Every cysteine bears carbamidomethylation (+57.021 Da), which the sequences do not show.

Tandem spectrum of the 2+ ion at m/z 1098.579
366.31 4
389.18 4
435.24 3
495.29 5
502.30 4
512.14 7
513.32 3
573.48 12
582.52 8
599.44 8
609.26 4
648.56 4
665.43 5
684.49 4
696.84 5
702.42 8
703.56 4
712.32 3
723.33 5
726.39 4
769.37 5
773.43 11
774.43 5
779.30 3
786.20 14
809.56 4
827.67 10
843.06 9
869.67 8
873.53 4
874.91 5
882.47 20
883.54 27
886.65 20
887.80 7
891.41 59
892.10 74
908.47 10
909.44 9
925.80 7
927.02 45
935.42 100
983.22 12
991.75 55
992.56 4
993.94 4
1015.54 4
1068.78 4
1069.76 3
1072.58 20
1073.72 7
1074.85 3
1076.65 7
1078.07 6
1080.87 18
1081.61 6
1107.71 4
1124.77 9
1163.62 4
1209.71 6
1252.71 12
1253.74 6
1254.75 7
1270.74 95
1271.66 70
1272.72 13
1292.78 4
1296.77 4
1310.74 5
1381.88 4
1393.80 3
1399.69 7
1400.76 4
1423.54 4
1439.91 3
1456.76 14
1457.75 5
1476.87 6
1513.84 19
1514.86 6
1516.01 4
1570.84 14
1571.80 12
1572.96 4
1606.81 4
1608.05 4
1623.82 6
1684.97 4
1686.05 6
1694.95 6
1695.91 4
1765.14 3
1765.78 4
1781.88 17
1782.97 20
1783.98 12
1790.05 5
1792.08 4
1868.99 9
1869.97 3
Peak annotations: 389.18 [y3+ +NKK], 502.30 [y4+ +I], 573.48 [y5+ +A], 702.42 [y6+ +E], 773.43 [y7+ +A], 886.65 [y8+ +L], 1015.54 [y9+ +E], 1072.58 [y10+ +G], 1270.74 [y12+ +PT], 1399.69 [y13+ +E], 1456.76 [y14+ +G], 1513.84 [y15+ +G], 1570.84 [y16+ +G], 786.20 [y16++], 1684.97 [y17+ +N], 843.06 [y17++], 1781.88 [y18+ +P], 891.41 [y18++], 1868.99 [y19+ +S], 935.42 [y19++], 991.75 [y20++ +L], 1124.77 [b12+], 1310.74 [b14+ +GE], 1623.82 [b17+ +LAE], 1694.95 [b18+ +A], 684.49 [y6-H2O+], 1252.71 [y12-H2O+], 882.47 [y18-H2O++], 609.26 [b6-NH3+], 665.43 [b7-H2O+], 723.33 [b8-NH3+], 908.47 [b10-H2O+], 1163.62 [b13-H2O+], 1292.78 [b14-H2O+], 1476.87 [b16-H2O+], 1606.81 [b17-NH3+], 1790.05 [b19-H2O+], 769.37 [a9+], 703.56 [y6+ isotope], 774.43 [y7+ isotope], 887.80 [y8+ isotope], 1073.72 [y10+ isotope], 1271.66 [y12+ isotope], 1400.76 [y13+ isotope], 1457.75 [y14+ isotope], 1514.86 [y15+ isotope], 1571.80 [y16+ isotope], 1695.91 [b18+ isotope], 1782.97 [y18+ isotope], 1869.97 [y19+ isotope]
Call: TILSPNGGGEPTGELAEAINKK
Estimated confidence: 99%
Mods: none
Elemental formula: C94H158N26O34
Monoisotopic mass: 2195.1434 Da
Share of listed intensity explained: 65%
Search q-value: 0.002
Protein: Superoxide dismutase (HNR31_000242, A0A7W0BXE2)
Location: 87-108
Taxon: Thermaerobacillus caldiproteolyticus

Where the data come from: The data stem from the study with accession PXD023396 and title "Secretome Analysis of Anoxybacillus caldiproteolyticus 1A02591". This sample is of Thermaerobacillus caldiproteolyticus origin. Sample details: strain: 1A02591; material: culture supernatant (secretome); medium: casein medium (0.3% casein, 0.2% yeast extract, artificial seawater, pH 7.5); time: 12 h growth at 55°C; extract: TCA/acetone precipitated proteins, trypsin digest; genome: JAEILW000000000. The protein sample was treated with trypsin for digestion. Spectra were acquired by CID fragmentation; the instrument was LTQ Orbitrap Elite. Fragments were measured at unit resolution, so match them within 0.5 m/z.